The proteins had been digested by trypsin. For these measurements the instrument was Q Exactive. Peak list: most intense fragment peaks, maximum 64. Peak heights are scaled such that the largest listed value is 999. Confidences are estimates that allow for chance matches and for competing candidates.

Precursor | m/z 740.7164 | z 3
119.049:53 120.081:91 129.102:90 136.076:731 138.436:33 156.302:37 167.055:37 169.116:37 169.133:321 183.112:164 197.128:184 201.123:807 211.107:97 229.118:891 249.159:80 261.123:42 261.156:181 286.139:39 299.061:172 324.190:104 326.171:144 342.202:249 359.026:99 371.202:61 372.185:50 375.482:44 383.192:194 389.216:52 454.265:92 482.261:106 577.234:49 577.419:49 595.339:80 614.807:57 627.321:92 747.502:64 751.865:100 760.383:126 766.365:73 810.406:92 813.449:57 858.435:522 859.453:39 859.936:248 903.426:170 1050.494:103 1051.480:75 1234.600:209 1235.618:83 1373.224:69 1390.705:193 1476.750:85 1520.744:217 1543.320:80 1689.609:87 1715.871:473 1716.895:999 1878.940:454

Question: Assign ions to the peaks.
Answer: 261.156 y2; 389.216 y3; 326.171 y5++; 766.365 y6; 903.426 y7; 1050.494 y8; 1234.600 y10; 1390.705 y12; 760.383 y13++; 1715.871 y15; 858.435 y15++; 1878.940 y16; 229.118 b2; 342.202 b3; 129.102 y1-H2O; 371.202 y3-H2O; 372.185 y3-NH3; 751.865 y13-NH3++; 211.107 b2-H2O; 324.190 b3-H2O; 201.123 a2; 169.133 int(PV-CO); 197.128 int(PV); 261.123 int(YP); 286.139 int(VEG); 383.192 int(PVEG); 482.261 int(PVEGV); 595.339 int(PVEGVL); 120.081 F immonium; 136.076 Y immonium

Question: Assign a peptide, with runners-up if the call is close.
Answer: EVIYPVEGVLAFHDYVQNK
P(correct): 0.99
Other contenders: nothing close

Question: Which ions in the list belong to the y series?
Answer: y2, y3, y5, y6, y7, y8, y10, y12, y13, y15 and y16.

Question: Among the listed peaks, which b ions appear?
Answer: b2 and b3.